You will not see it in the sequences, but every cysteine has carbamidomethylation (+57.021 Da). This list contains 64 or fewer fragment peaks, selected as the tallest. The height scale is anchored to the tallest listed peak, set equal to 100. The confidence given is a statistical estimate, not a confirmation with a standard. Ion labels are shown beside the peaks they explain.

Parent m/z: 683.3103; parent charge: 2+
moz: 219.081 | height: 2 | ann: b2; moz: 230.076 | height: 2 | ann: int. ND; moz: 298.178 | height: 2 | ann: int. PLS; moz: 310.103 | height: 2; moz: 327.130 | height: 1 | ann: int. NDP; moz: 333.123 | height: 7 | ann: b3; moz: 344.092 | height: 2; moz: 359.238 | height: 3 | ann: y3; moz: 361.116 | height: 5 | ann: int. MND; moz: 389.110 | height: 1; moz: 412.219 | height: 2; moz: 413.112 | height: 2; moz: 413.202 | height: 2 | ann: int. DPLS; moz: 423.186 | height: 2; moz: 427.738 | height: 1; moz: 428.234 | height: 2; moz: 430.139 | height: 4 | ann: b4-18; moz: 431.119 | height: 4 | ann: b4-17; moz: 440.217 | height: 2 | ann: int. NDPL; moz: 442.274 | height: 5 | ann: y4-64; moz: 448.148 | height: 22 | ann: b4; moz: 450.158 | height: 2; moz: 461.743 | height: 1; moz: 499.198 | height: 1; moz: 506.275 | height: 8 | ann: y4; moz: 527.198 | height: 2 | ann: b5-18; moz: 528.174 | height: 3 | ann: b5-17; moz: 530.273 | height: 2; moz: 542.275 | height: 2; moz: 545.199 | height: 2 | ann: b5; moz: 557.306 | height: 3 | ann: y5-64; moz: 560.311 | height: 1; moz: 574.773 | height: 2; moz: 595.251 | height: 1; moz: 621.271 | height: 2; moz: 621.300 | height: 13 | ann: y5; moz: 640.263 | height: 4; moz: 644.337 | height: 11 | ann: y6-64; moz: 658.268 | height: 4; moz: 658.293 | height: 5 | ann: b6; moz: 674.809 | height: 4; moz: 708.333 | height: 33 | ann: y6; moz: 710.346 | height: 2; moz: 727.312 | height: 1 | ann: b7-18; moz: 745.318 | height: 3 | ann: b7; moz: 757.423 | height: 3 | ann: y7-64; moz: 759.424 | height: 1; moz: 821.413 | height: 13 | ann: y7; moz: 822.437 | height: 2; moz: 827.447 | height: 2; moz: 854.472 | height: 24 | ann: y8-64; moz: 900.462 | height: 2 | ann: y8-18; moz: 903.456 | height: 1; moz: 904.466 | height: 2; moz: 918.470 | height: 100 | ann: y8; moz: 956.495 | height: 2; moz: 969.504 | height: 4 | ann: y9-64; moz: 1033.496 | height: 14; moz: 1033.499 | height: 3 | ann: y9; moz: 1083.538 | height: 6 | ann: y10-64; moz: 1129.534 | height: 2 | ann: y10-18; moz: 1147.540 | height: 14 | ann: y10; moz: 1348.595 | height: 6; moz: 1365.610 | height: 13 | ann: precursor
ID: SMNDPLSDM[Oxidation]IAR
Reliability: 99%
Other candidates: none close
Theoretical neutral mass: 1364.6064 Da | Matched intensity: 82% | Bond coverage: 8 of 11 | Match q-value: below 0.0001 | Protein match: Small ribosomal subunit protein uS8 (rpsH, B8H4E8) | Location: 2-13 | Species: Caulobacter vibrioides | Observed mass: 1364.606 Da | Order not fixed by the main ion series: S1-M2, I10-R12

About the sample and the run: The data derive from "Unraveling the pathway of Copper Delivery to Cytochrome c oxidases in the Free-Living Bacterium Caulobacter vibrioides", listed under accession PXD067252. The biological source of the sample is Caulobacter vibrioides NA1000. Sample details: strain: NA1000; material: whole cells. The digesting enzyme was trypsin. Mass spectrometer used: timsTOF Pro.